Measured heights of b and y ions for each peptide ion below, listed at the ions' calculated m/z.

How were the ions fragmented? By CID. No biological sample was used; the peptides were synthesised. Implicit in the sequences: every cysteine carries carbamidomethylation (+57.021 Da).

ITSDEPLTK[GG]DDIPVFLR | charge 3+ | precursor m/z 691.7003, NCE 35
215.139,5.00 b2
288.203,1.00 y2
316.200,23.00 y5++
372.742,2.00 y6++
417.198,3.00 b4
435.271,7.00 y3
534.340,4.00 y4
546.241,11.00 b5
550.285,1.00 b9++
607.799,4.00 b10++
608.838,10.00 y9++
631.393,100.00 y5
643.293,4.00 b6
659.362,7.00 y10++
665.312,6.00 b11++
721.854,17.00 b12++
744.477,7.00 y6
756.377,8.00 b7
764.430,31.01 y12++
819.915,4.00 b14++
828.951,8.00 y13++
857.425,5.00 b8
859.504,6.00 y7
886.465,8.00 y14++
929.981,54.00 y15++
974.531,5.00 y8
980.505,26.00 y16++
1329.617,2.00 b11
1442.701,5.00 b12

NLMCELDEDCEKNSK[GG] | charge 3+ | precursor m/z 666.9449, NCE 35
228.134,6.00 b2
261.156,2.00 y1
348.188,1.00 y2
359.175,6.00 b3
360.188,1.00 y5++
440.203,2.00 y6++
462.231,1.00 y3
497.717,2.00 y7++
519.205,2.00 b4
562.238,3.00 y8++
590.326,3.00 y4
619.751,4.00 y9++
648.248,9.00 b5
676.293,1.00 y10++
719.368,1.00 y5
740.815,9.00 y11++
761.332,2.00 b6
820.830,56.01 y12++
869.839,2.00 b14++
876.359,1.00 b7
879.399,2.00 y6
886.350,100.00 y13++
942.892,4.00 y14++

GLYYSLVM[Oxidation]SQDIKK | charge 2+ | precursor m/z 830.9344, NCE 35
275.208,13.64 y2
334.176,22.73 b3
388.292,22.73 y3
497.239,4.54 b4
503.319,22.73 y4
539.302,9.09 y9++
582.818,22.73 y10++
584.271,18.18 b5
631.377,18.18 y5
664.350,59.08 y11++
697.356,18.18 b6
718.409,59.08 y6
745.882,77.29 y12++
796.424,27.27 b7
802.424,22.73 y13++
865.445,86.38 y7
943.459,13.64 b8
964.513,100.00 y8
1077.597,50.00 y9
1158.550,9.09 b10
1164.629,86.38 y10
1273.577,22.73 b11
1327.693,27.27 y11
1386.661,22.73 b12
1514.756,4.54 b13

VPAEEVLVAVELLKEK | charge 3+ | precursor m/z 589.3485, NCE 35
465.287,3.70 y8++
517.334,3.70 y4
571.363,3.70 y10++
630.419,3.70 y5
685.419,11.11 y12++
738.403,7.41 b7
749.940,22.22 y13++
759.461,7.41 y6
785.459,100.00 y14++
833.985,88.88 y15++
837.472,3.70 b8
858.529,3.70 y7
908.509,3.70 b9
929.567,3.70 y8

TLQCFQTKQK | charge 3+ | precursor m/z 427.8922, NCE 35
215.139,10.00 b2
403.266,2.00 y3
470.239,8.00 y7++
534.269,100.00 y8++
590.811,7.00 y9++

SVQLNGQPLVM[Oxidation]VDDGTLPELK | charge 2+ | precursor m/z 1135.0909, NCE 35
428.250,2.00 b4
486.292,25.00 y4
542.293,2.00 b5
599.315,10.00 b6
700.424,3.00 y6
727.373,8.00 b7
757.445,9.00 y7
771.908,1.00 y14++
824.426,37.01 b8
864.448,2.00 y16++
872.472,7.00 y8
921.469,2.00 y17++
937.510,3.00 b9
978.011,10.00 y18++
987.499,15.00 y9
1036.579,13.00 b10
1042.041,12.00 y19++
1086.568,10.00 y10
1091.575,3.00 y20++
1183.614,3.00 b11
1233.603,40.99 y11
1282.682,6.00 b12
1332.672,15.00 y12
1397.709,4.00 b13
1445.756,3.00 y13
1512.736,4.00 b14
1542.808,100.00 y14
1569.758,1.00 b15
1670.805,5.00 b16
1727.888,8.00 y16
1783.890,21.00 b17
1841.931,3.00 y17

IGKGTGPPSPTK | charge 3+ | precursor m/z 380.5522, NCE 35
171.113,1.00 b2
265.153,1.00 y5++
306.179,21.00 b7++
313.679,17.00 y6++
342.190,1.00 y7++
345.213,6.00 y3
354.706,2.00 b8++
398.222,2.00 b9++
432.245,6.00 y4
457.277,1.00 b5
485.272,4.00 y10++
497.272,2.00 b11++
514.298,100.00 b6
529.298,64.01 y5
626.351,1.00 y6

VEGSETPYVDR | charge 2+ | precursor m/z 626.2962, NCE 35
229.118,31.01 b2
286.140,8.00 b3
290.146,12.00 y2
325.169,4.00 y5++
373.172,17.00 b4
375.693,6.00 y6++
389.214,9.00 y3
440.214,11.00 y7++
483.730,15.00 y8++
502.214,18.99 b5
512.241,42.99 y9++
552.278,16.00 y4
576.762,83.98 y10++
603.262,32.01 b6
649.330,100.00 y5
700.315,4.00 b7
750.378,64.01 y6
863.378,6.00 b8
879.421,20.00 y7
962.447,5.00 b9
966.453,13.00 y8
1023.474,98.00 y9
1077.474,7.00 b10
1152.517,3.00 y10

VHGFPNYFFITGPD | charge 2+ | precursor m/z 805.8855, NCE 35
231.098,12.00 y2
237.135,1.00 b2
288.119,21.00 y3
294.156,2.00 b3
389.167,46.00 y4
441.224,9.00 b4
502.251,21.00 y5
538.277,1.00 b5
555.264,3.00 b9++
611.806,6.00 b10++
649.319,31.01 y6
652.320,7.00 b6
662.330,9.00 b11++
690.840,9.00 b12++
739.367,11.00 b13++
756.351,4.00 y13++
796.388,18.01 y7
815.383,22.00 b7
959.451,4.00 y8
962.452,42.99 b8
1073.494,1.00 y9
1109.520,39.99 b9
1170.547,14.00 y10
1222.604,100.00 b10
1323.652,46.00 b11
1374.636,1.00 y12
1380.674,41.99 b12